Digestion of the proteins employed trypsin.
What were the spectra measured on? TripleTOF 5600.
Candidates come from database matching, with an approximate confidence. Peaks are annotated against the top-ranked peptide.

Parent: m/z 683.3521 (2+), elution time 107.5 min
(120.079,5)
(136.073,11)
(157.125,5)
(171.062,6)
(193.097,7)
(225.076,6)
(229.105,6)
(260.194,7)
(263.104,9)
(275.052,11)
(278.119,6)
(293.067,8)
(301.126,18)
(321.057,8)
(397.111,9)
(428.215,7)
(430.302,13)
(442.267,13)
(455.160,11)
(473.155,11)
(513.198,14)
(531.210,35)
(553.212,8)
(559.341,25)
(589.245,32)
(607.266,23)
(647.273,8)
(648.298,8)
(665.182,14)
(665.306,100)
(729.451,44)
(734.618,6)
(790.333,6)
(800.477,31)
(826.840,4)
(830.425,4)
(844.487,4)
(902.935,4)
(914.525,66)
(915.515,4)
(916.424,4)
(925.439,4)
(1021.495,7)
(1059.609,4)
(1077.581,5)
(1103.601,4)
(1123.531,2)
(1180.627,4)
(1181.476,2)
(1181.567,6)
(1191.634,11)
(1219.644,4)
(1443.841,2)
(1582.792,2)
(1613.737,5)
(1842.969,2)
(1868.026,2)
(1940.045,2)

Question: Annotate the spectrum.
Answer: 914.53 y9, 729.45 y7, 800.48 y8, 559.34 y5, 430.30 y4, 136.07 immonium Y, 1191.63 y12, 260.19 y2, 790.33 b9-17, 1077.58 y10

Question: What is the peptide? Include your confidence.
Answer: SSGGYNAGLEGLLK
Conf.: 99%

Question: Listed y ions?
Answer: y2, y4, y5, y7, y8, y9, y10 and y12.

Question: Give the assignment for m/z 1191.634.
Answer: At m/z 1191.634 the ion is y12, which denotes the last 12 residues (GGYNAGLEGLLK), charge 1+.

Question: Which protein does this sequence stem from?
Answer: TSA1-like protein (NAI2, Q9LSB4), residues 487 to 500 (not unique: other genes encoding it, 2).